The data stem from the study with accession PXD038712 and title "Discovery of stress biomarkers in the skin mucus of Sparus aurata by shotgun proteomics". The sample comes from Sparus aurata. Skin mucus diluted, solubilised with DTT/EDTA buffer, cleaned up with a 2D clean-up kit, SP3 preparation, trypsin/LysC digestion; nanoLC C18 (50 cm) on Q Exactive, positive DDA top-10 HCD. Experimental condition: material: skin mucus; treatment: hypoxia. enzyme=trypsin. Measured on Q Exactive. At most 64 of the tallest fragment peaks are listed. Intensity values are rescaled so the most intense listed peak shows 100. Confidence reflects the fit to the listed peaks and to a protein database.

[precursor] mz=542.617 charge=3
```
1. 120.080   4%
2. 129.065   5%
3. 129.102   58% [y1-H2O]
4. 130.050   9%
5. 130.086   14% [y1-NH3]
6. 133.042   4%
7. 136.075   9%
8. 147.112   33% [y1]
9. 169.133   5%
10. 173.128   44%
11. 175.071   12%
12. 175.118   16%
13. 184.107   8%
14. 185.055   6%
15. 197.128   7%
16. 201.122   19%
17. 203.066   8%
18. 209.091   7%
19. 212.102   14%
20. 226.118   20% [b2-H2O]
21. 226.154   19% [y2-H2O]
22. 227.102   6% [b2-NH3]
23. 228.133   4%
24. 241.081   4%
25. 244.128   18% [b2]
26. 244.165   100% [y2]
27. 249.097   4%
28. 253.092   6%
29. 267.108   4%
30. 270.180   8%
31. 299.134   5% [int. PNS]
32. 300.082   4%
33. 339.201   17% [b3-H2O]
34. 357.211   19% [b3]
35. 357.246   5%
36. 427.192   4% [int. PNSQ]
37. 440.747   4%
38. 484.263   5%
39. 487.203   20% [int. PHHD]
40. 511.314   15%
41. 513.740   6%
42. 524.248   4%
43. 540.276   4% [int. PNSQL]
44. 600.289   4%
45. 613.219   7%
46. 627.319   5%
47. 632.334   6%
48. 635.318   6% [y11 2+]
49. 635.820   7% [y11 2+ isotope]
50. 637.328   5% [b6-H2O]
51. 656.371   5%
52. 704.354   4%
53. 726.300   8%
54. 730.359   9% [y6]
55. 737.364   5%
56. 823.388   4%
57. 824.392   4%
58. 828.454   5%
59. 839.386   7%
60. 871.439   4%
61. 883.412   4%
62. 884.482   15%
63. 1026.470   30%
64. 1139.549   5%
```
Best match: DKLPNSQLPHHDPK
Estimated confidence: very likely
Modified residues: none; Formula: C71H112N22O22; Monoisotopic mass: 1624.8322 Da; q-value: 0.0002; From protein: Ribosomal protein S6 kinase (RPS6KA1, A0A671VA79); Species: Sparus aurata; Observed mass: 1624.829 Da; Residues whose order the peaks leave open: D1-K2, P4-L8, P9-D12